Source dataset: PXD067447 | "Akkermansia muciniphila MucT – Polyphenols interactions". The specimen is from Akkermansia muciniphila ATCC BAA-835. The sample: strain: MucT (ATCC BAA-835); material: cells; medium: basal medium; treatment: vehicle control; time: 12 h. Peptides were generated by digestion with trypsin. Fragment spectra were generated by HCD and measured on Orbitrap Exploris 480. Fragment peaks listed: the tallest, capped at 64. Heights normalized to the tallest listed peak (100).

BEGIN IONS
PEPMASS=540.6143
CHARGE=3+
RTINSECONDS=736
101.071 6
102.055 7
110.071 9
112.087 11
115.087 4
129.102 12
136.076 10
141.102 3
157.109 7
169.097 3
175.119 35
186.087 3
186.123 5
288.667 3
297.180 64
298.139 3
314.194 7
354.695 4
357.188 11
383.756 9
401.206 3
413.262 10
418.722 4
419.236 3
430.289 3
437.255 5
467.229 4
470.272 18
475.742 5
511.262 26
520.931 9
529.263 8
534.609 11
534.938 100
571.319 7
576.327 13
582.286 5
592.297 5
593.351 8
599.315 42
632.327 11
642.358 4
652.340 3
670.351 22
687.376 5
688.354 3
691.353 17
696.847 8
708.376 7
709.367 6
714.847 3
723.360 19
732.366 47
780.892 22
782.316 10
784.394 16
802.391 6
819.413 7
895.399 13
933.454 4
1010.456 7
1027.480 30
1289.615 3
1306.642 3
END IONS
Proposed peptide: RAELEANQDYVRR - 99%
Theoretical neutral mass: 1618.8176 Da
Mass error: +2.2 ppm
Intensity explained: 81%
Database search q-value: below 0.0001
Protein: Tryptophan--tRNA ligase (trpS, B2ULC6)
Protein positions: 282-294
Protein's organism: Akkermansia muciniphila
Neutral mass: 1618.821 Da
Interpreted peaks: 101.071 Q immonium, 102.055 E immonium, 112.087 R-NH3 immonium, 136.076 Y immonium, 157.109 y(1)-H2O, 175.119 y(1), 186.087 int(AN), 288.667 y(4)-NH3^2, 297.180 y(4)^2, 314.194 y(2)-NH3, 354.695 y(5)^2, 357.188 b(3), 413.262 y(3)-NH3, 418.722 y(6)^2, 430.289 y(3), 467.229 y(7)-NH3^2, 470.272 b(4), 475.742 y(7)^2, 511.262 y(8)^2, 534.609 parent-H2O^3, 534.938 parent-NH3^3, 571.319 a(5), 576.327 y(4)-NH3, 582.286 b(5)-NH3, 593.351 y(4), 599.315 b(5), 632.327 y(10)^2, 642.358 a(6), 652.340 b(6)-H2O, 670.351 b(6), 691.353 y(5)-NH3, 696.847 y(11)^2, 708.376 y(5), 714.847 b(12)-NH3^2, 723.360 b(12)^2, 732.366 y(12)^2, 784.394 b(7), 819.413 y(6)-NH3, 933.454 y(7)-NH3, 1010.456 b(9)-NH3, 1027.480 b(9), 1289.615 b(11)